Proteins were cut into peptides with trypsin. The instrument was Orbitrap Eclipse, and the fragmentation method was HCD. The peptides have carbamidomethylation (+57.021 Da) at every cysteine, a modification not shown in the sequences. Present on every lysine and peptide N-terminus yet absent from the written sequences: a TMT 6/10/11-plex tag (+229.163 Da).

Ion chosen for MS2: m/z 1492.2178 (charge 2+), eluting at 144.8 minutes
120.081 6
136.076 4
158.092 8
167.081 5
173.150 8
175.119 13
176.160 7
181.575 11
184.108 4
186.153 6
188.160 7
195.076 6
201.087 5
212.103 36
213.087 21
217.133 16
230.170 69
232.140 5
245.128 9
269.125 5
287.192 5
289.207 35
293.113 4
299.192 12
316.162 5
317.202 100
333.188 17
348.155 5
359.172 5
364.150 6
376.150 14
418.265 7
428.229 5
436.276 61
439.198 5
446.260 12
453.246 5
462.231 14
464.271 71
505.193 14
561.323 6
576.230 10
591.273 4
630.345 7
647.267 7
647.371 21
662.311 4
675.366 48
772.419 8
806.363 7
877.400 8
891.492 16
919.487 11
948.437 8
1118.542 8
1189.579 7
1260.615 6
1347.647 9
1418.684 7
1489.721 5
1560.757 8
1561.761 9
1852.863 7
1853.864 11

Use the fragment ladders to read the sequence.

Precursor at m/z 1492.2178 and 2+, hence neutral mass 2982.421 Da.

In the y series, reading runs from the C-terminus and begins at water plus a proton (19.018):
y1 175.119: +156.101 = R
y2 232.140: +57.021 = G
y3 333.188: +101.048 = T
y4 462.231: +129.043 = E
y5 591.273: +129.042 = E
y6 662.311: +71.038 = A
y8 806.363: +144.052 = a gap, perhaps G + S
y9 877.400: +71.037 = A
y10 948.437: +71.037 = A
y12 1118.542: +170.105 = a gap, perhaps A + V, or G + L/I
y13 1189.579: +71.037 = A
y14 1260.615: +71.036 = A
y15 1347.647: +87.032 = S
y16 1418.684: +71.037 = A
y17 1489.721: +71.037 = A
y18 1560.757: +71.036 = A
y20 1852.863: +292.106 = a gap, perhaps E + Y
From: last y ion; to: whole peptide (MH+); difference: 1130.57 = a stretch that the mass alone does not identify

b series, read from the N-terminus, beginning at a proton (1.007):
b1 317.202: +316.195 = S with the terminal +229.16
b2 464.271: +147.069 = F
b3 561.323: +97.052 = P
b4 675.366: +114.043 = N
b5 772.419: +97.053 = P
b6 919.487: +147.068 = F

Joining the ladders at b 919.487 and y 1852.863: 212.09 = a gap, perhaps D + P

What the steps support is SFPNPF[212.09 Da][292.106 Da]AAASAA[170.105 Da]AA[144.052 Da]AEETGR; they leave the rest open.

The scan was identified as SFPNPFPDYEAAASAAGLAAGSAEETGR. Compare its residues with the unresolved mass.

The gap of 212.09 is PD, calculated 212.080.
The gap of 292.106 is YE, calculated 292.106.
The gap of 170.105 is GL, calculated 170.106.
The gap of 144.052 is GS, calculated 144.053.
Its calculated mass is 2982.420 Da, and the precursor gives 2982.421.

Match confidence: 0.99
Fragment matches:
| m/z | ion |
|---|---|
| 120.081 | immonium F |
| 136.076 | immonium Y |
| 158.092 | y1-NH3 |
| 175.119 | y1 |
| 184.108 | internal-PN-CO |
| 201.087 | internal-EA |
| 212.103 | internal-PN |
| 213.087 | internal-PD |
| 217.133 | internal-FP-CO |
| 230.170 | whole tag |
| 232.140 | y2 |
| 245.128 | internal-FP |
| 289.207 | a1 |
| 293.113 | internal-YE |
| 316.162 | y3-NH3 |
| 317.202 | b1 |
| 333.188 | y3 |
| 359.172 | internal-FPN |
| 364.150 | internal-YEA |
| 376.150 | internal-PDY |
| 436.276 | a2 |
| 446.260 | b2-H2O |
| 462.231 | y4 |
| 464.271 | b2 |
| 505.193 | internal-PDYE |
| 561.323 | b3 |
| 576.230 | internal-PDYEA |
| 591.273 | y5 |
| 647.267 | internal-PDYEAA |
| 647.371 | a4 |
| 662.311 | y6 |
| 675.366 | b4 |
| 772.419 | b5 |
| 806.363 | y8 |
| 877.400 | y9 |
| 891.492 | a6 |
| 919.487 | b6 |
| 948.437 | y10 |
| 1118.542 | y12 |
| 1189.579 | y13 |
| 1260.615 | y14 |
| 1347.647 | y15 |
| 1418.684 | y16 |
| 1489.721 | y17 |
| 1560.757 | y18 |
| 1561.761 | y18 isotope |
| 1852.863 | y20 |
| 1853.864 | y20 isotope |